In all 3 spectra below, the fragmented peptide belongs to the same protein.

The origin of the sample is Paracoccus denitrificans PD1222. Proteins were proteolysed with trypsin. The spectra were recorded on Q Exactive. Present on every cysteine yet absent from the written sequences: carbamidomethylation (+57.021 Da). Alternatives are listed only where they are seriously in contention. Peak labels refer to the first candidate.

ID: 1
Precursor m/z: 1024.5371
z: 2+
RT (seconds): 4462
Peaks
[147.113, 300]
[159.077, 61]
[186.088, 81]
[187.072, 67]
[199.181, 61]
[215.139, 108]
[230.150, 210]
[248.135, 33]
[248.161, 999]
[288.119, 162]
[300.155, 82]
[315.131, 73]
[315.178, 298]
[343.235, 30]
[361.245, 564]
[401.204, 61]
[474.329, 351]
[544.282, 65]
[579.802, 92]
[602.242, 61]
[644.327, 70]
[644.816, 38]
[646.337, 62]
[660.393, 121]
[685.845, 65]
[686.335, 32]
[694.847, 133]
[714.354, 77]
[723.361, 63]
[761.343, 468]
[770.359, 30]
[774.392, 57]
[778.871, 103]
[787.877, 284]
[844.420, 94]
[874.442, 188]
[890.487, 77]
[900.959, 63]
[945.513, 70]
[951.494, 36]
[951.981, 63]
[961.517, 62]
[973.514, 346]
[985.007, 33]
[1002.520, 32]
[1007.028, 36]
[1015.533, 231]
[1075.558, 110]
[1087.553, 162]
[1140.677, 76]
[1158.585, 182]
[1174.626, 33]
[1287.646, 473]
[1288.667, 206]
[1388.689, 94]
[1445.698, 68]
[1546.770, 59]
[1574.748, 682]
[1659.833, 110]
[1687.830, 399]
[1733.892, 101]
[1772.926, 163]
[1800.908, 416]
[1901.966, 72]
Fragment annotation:
147.113  y1 +K
248.161  y2 +T
361.245  y3 +I
474.329  y4 +I
660.393  y6 +GE
890.487  y8 +ET
961.517  y9 +A
1075.558  y10 +N
1174.626  y11 +V
1733.892  y16
945.513  y17^2 +R
159.077  b2 +GT
315.178  b3 +R
646.337  b6 +PSF
874.442  b8 +DL
973.514  b9 +V
1087.553  b10 +N
544.282  b10^2
1158.585  b11 +A
579.802  b11^2
1287.646  b12 +E
644.327  b12^2
1388.689  b13 +T
694.847  b13^2
1445.698  b14 +G
723.361  b14^2
1574.748  b15 +E
787.877  b15^2
1687.830  b16 +I
844.420  b16^2
1800.908  b17 +I
900.959  b17^2
1901.966  b18 +T
951.494  b18^2
230.150  y2-H2O
343.235  y3-H2O
685.845  b13-H2O^2
686.335  b13-NH3^2
714.354  b14-H2O^2
778.871  b15-H2O^2
1659.833  a16
1772.926  a17
1015.533  parent-H2O^2
186.088  int(NA)
187.072  int(GE)
215.139  int(IT)
288.119  int(ETG)
300.155  int(GEI)
315.131  int(NAE)
401.204  int(TGEI)
Proposed sequence: GTRPSFDLVNAETGEIITK
Posterior probability: 99%

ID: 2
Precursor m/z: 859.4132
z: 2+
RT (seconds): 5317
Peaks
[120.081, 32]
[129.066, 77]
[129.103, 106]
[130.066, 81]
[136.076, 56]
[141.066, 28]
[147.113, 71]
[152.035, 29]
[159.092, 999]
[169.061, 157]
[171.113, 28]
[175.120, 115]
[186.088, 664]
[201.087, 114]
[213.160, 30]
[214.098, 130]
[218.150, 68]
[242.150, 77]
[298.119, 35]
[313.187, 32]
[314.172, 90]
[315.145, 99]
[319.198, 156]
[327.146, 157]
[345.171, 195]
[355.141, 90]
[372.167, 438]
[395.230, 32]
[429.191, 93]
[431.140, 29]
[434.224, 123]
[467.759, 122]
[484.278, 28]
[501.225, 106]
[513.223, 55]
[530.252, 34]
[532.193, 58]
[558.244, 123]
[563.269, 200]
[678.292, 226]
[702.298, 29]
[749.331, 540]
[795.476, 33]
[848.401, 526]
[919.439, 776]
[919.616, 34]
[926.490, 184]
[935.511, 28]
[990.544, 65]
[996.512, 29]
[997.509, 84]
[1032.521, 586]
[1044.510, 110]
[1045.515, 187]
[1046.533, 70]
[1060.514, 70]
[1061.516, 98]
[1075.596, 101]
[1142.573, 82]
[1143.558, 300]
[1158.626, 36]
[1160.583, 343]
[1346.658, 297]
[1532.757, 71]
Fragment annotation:
147.113  y1 +K
218.150  y2 +A
319.198  y3 +T
434.224  y4 +D
563.269  y5 +E
678.292  y6 +D
749.331  y7 +A
848.401  y8 +V
919.439  y9 +A
1032.521  y10 +L
1160.583  y11 +Q
1346.658  y12 +W
186.088  b2 +GQ
372.167  b3 +W
558.244  b4 +W
129.103  y1-H2O
1142.573  y11-H2O
1143.558  y11-NH3
169.061  b2-NH3
355.141  b3-NH3
530.252  a4
171.113  int(AV)
242.150  int(QL)
313.187  int(QLA)
315.145  int(QW)
431.140  int(ADED)
501.225  int(QWW)
159.092  immonium W
Proposed sequence: GQWWQLAVADEDTAK
Posterior probability: 99%

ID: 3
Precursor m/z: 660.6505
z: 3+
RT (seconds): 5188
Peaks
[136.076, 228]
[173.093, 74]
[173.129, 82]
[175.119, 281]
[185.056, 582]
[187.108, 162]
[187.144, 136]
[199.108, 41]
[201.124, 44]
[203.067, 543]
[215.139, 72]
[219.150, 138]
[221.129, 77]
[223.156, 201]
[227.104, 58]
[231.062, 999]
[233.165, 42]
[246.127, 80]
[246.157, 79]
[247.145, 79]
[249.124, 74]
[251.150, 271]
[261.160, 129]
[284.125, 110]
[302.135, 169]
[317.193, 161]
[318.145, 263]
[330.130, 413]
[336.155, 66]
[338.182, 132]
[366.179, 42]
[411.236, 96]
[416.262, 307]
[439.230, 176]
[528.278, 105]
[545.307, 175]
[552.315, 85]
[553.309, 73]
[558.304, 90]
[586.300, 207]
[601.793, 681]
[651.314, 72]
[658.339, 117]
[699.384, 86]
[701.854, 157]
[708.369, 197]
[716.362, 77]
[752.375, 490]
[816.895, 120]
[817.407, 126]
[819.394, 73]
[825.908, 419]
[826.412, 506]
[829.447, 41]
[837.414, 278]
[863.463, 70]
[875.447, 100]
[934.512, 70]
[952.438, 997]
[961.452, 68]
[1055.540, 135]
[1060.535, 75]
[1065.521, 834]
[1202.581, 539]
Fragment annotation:
175.119  y1 +R
246.157  y2 +A
317.193  y3 +A
416.262  y4 +V
545.307  y5 +E
708.369  y6 +Y
837.414  y7 +E
952.438  y8 +D
1065.521  y9 +I
1202.581  y10 +H
601.793  y10^2
658.339  y11^2 +I
701.854  y12^2 +S
752.375  y13^2 +T
825.908  y14^2 +F
875.447  y15^2 +V
231.062  b2 +DD
330.130  b3 +V
528.278  y5-NH3
819.394  y7-H2O
203.067  a2
302.135  a3
173.129  int(SI-CO)
201.124  int(SI)
219.150  int(VF-CO)
221.129  int(FT-CO)
223.156  int(IH-CO)
247.145  int(VF)
249.124  int(FT)
251.150  int(IH)
318.145  int(FTS-H2O)
336.155  int(FTS)
338.182  int(SIH)
366.179  int(HID)
439.230  int(TSIH)
136.076  immonium Y
826.412  y14^2 iso1
Proposed sequence: DDVFTSIHIDEYEVAAR
Posterior probability: 99%

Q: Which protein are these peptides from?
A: DNA-directed RNA polymerase subunit beta (rpoB, A1B015).

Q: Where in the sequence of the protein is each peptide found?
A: GTRPSFDLVNAETGEIITK (260-278), DDVFTSIHIDEYEVAAR (848-864), GQWWQLAVADEDTAK (1031-1045).

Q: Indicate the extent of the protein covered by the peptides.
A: 51 of 1382 residues (4%).